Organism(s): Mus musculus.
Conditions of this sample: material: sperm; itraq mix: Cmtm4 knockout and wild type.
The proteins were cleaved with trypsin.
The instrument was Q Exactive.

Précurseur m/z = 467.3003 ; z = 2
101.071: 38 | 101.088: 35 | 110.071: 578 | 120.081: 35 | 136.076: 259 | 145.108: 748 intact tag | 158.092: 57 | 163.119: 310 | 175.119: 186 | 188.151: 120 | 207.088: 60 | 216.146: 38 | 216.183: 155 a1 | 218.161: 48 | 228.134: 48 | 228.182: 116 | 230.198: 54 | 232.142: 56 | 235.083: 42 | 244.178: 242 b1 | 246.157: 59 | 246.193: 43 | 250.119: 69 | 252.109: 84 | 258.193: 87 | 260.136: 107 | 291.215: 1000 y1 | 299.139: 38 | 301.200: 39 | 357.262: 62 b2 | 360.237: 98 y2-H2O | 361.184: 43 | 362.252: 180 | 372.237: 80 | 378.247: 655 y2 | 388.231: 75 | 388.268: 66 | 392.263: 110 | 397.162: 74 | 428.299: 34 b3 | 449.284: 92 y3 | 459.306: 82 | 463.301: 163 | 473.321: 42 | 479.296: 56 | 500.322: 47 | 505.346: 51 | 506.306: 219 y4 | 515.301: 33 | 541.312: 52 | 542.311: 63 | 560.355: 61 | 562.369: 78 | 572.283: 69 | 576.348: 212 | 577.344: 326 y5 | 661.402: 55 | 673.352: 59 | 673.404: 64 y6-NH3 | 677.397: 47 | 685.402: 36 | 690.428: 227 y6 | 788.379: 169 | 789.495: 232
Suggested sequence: (itraq4)-VIAGASK(itraq4)
Confidence: 99%
PTMs: an iTRAQ 4-plex tag on the N-terminus and an iTRAQ 4-plex tag on K7 | Precursor error: -4.1 ppm | Backbone bonds with an ion: 6 of 6 | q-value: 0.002 | Protein match: Thyroid hormone receptor-associated protein 3 (Thrap3, Q569Z6) | Organism: Mus musculus